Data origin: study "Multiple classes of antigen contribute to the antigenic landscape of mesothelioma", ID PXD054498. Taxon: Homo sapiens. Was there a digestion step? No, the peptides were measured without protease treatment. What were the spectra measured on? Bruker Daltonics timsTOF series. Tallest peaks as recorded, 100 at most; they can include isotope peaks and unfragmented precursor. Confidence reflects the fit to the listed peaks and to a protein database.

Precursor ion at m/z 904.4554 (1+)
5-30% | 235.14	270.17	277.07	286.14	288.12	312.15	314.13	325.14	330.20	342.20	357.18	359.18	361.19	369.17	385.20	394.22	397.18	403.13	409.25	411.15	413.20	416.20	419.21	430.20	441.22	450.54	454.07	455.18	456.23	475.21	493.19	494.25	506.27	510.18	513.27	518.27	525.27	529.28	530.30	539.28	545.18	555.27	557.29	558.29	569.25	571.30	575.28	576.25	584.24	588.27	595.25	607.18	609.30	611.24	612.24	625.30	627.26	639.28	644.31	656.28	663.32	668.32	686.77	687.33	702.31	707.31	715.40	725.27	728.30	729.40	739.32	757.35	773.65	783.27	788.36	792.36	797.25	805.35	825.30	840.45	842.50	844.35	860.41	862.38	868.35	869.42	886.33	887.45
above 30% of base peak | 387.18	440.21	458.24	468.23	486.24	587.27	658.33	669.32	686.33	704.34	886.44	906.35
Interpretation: VTEGVAESL (firm, 99%)
Mods: none | Error: -7.5 ppm | Explained intensity: 35% | Protein match: HLA class II histocompatibility antigen, DP alpha 1 chain (HLA-DPA1, P20036) | Residues: 159-167 | Precursor neutral mass: 903.448 Da | Residues the ladder does not order: V1-T2, S8-L9
Identified fragments:
286.14: int. EGV
288.12: int. TEG
359.18: a4
369.17: b4-H2O
387.18: b4
419.21: y4
468.23: b5-H2O
486.24: b5
518.27: y5
539.28: b6-H2O
557.29: b6
558.29: b6 13C
575.28: y6
658.33: a7
668.32: b7-H2O
686.33: b7
687.33: b7 13C
704.34: y7
886.44: p-H2O
887.45: p-H2O 13C